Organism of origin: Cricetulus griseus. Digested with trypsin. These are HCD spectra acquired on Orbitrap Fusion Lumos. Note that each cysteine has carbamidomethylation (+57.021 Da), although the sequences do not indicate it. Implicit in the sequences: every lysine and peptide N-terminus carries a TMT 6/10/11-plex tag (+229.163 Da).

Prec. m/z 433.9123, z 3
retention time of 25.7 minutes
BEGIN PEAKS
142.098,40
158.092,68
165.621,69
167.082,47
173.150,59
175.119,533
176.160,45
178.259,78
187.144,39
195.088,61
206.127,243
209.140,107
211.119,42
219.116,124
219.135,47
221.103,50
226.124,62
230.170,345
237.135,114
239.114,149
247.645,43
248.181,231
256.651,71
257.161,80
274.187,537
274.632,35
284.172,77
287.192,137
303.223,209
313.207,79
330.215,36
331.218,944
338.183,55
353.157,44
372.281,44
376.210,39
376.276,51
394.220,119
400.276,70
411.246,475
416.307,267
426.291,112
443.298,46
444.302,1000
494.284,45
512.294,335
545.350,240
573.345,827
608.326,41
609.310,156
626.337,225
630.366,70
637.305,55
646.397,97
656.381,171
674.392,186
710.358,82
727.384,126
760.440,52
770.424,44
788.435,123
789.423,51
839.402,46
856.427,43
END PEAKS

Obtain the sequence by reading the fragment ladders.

Given a precursor m/z of 433.9123 and a charge of 3+, the neutral mass equals 1298.715 Da.

y series, C-terminal residue first, counted from water plus a proton (19.018):
y1 175.119: +156.101 = R
y2 274.187: +99.068 = V
y3 411.246: +137.059 = H
y4 512.294: +101.048 = T
y5 626.337: +114.043 = N
y6 727.384: +101.047 = T
y7 856.427: +129.043 = E
Subtract the last y ion from the whole peptide (MH+): 443.30 = a gap that could be L/I + T, after taking off the terminal +229.16

The b ladder begins at 1.007 (a proton) and is read from the N-terminus:
b1 331.218: +330.211 = T with the terminal +229.16
b2 444.302: +113.084 = L/I
b3 573.345: +129.043 = E
b4 674.392: +101.047 = T
b5 788.435: +114.043 = N

It matches TLETNTHVR, which is 1298.715 Da by calculation. The mass differences alone cannot distinguish L from I.

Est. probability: 0.99
Ion assignments:
175.119: y1
274.187: y2
411.246: y3
206.127: y3++
512.294: y4
256.651: y4++
626.337: y5
727.384: y6
856.427: y7
331.218: b1
444.302: b2
573.345: b3
674.392: b4
788.435: b5
158.092: y1-NH3
257.161: y2-NH3
394.220: y3-NH3
494.284: y4-H2O
247.645: y4-H2O++
608.326: y5-H2O
609.310: y5-NH3
710.358: y6-NH3
839.402: y7-NH3
426.291: b2-H2O
656.381: b4-H2O
770.424: b5-H2O
303.223: a1
416.307: a2
545.350: a3
646.397: a4
760.440: a5
209.140: int(HV-CO)
211.119: int(TH-CO)
221.103: int(TH-H2O)
237.135: int(HV)
239.114: int(TH)
338.183: int(THV)
353.157: int(NTH)
230.170: cleaved tag